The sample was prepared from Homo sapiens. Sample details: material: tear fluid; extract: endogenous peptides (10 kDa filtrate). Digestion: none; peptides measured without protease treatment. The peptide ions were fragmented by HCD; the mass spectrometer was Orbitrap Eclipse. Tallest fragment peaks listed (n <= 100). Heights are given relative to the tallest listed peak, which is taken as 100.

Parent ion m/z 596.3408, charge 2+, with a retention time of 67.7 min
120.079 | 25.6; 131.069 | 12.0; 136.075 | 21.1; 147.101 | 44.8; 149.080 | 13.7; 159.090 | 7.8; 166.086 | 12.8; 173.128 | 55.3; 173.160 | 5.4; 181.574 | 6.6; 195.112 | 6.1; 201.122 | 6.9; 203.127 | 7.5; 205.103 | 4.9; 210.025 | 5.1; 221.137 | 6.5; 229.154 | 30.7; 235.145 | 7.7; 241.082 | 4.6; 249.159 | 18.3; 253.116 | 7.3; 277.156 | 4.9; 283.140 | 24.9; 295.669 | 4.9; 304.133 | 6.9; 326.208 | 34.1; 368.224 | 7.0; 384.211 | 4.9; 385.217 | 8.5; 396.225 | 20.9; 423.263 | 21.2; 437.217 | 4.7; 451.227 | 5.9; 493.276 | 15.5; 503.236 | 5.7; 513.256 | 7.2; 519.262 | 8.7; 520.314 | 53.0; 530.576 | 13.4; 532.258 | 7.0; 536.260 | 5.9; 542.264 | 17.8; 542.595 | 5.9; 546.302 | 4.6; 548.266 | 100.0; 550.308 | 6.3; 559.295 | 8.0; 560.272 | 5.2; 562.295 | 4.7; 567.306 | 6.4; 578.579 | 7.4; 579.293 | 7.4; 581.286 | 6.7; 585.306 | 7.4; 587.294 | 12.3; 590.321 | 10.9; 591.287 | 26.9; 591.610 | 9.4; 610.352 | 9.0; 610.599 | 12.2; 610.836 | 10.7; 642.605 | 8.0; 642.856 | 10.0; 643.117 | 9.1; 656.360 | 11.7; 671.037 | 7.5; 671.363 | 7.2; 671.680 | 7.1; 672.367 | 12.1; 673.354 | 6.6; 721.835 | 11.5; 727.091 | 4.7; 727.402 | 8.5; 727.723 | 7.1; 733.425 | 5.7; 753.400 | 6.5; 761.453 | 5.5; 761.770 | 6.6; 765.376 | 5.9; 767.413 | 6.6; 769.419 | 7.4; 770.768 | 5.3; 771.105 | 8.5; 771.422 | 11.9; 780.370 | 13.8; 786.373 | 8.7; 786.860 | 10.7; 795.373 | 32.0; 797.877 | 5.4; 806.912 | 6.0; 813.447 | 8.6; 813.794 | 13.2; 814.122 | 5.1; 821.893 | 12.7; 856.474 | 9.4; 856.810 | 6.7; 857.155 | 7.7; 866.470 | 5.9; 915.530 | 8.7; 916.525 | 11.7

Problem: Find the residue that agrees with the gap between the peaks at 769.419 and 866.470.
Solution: Difference 97.051, in line with proline (P) (residue mass 97.053).

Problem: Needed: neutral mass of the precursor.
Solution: 1190.667 Da, where the mass equals 2 times (m/z − 1.00728).

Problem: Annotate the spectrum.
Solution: [(229.154, "y2 +PL"), (326.208, "y3 +P"), (423.263, "y4 +P"), (520.314, "y5 +P"), (761.453, "y7 +QL"), (915.530, "y9 +PG"), (277.156, "b2 +YL"), (559.295, "b5 +PGQ"), (672.367, "b6 +L"), (769.419, "b7 +P"), (866.470, "b8 +P"), (542.264, "b5-NH3"), (249.159, "a2"), (283.140, "int. PGQ"), (396.225, "int. LPGQ"), (493.276, "int. PGQLP"), (136.075, "Y immonium")]

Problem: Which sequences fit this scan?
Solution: YLPGQLPPPPL (prob. 0.99)